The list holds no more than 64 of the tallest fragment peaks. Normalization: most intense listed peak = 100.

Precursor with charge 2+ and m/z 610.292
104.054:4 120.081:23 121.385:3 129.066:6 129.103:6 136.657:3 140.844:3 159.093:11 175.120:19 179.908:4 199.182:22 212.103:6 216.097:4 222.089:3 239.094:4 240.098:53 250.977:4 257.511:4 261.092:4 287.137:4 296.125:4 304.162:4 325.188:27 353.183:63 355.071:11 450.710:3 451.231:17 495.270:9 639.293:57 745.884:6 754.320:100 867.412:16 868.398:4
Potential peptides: {"[Gln->pyro-Glu]-QQLIDGMFER": "firm, 99%"}
Modifications: cyclisation to pyroglutamate on the N-terminus
Cleavages seen: 7 of 9
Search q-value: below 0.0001
Source protein: Uncharacterized HTH-type transcriptional regulator YwhA (ywhA, P70993)
Protein's organism: Bacillus subtilis
Assigned peaks: 754.320 [y6] | 353.183 [b3] | 639.293 [y5] | 240.098 [b2] | 325.188 [a3] | 120.081 [immonium F] | 175.120 [y1] | 451.231 [y3] | 867.412 [y7] | 212.103 [a2] | 104.054 [immonium M] | 304.162 [y2] | 287.137 [y2-17] | 222.089 [b2-18]

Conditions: Sample from Bacillus subtilis subsp. subtilis str. 168. The proteins underwent trypsin digestion. Which instrument? Q Exactive.